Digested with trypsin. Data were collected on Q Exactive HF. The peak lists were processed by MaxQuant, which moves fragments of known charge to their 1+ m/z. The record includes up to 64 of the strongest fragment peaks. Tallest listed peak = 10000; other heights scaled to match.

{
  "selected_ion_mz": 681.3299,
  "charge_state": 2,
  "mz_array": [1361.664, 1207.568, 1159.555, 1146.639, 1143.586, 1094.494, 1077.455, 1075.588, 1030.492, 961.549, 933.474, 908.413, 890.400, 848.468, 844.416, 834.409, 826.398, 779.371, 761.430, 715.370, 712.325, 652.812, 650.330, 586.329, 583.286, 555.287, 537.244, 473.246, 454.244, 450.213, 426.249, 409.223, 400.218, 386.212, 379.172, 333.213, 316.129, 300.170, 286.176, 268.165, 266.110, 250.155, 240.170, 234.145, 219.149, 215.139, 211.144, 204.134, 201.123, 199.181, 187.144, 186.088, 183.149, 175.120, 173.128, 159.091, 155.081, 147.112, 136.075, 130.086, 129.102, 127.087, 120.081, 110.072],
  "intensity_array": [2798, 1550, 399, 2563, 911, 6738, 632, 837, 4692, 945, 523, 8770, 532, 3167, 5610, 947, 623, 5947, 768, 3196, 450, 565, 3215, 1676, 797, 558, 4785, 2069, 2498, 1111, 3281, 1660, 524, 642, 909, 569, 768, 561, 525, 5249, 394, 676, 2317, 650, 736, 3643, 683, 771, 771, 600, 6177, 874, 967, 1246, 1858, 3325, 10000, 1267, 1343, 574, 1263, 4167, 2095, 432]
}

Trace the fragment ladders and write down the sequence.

Precursor at m/z 681.3299 and 2+, hence neutral mass 1360.645 Da.

Stepping through the y ions from the C-terminus, beginning from water plus a proton (19.018):
y1 175.120: +156.102 = R
y3 379.172: +204.052 = possibly G + M(+15.99)
y4 450.213: +71.041 = A
y5 537.244: +87.031 = S
y6 650.330: +113.086 = L/I
y7 779.371: +129.041 = E
y8 908.413: +129.042 = E
y9 1094.494: +186.081 = W
y10 1207.568: +113.074 = L/I
Between the last y ion and the whole peptide (MH+): 154.08 = possibly G + P

From the N-terminus, the b series, with one proton (1.007) as its origin:
b2 155.081: +154.074 = possibly G + P
b3 268.165: +113.084 = L/I
b4 454.244: +186.079 = W
b5 583.286: +129.042 = E
b6 712.325: +129.039 = E

So far the sequence reads <154.074>LWEELSA<204.052>R, with masses in place of the unread parts. Any L could be I.

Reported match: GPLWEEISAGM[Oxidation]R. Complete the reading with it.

154.074 Da is GP, whose residues add up to 154.074.
204.052 Da is GM[Oxidation], whose residues add up to 204.057.
Total: 1360.645 Da calculated, 1360.645 Da from the precursor.

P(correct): 99%
Ions assigned: y1 175.12, y3 379.17, y4 450.21, y5 537.24, y6 650.33, y7 779.37, y8 908.41, y9 1094.49, y10 1207.57, y11^2+ 652.81, b2 155.08, b3 268.17, b4 454.24, b5 583.29, b6 712.33, y4-64 386.21, y5-64 473.25, y6-64 586.33, y7-64 715.37, y8-64 844.42, y8-18 890.40, y9-64 1030.49, b3-18 250.16, a2 127.09, a3 240.17, a4 426.25, IS-28 internal 173.13, PL-28 internal 183.15, IS internal 201.12, PL internal 211.14, LW internal 300.17, WE internal 316.13, imm W 159.09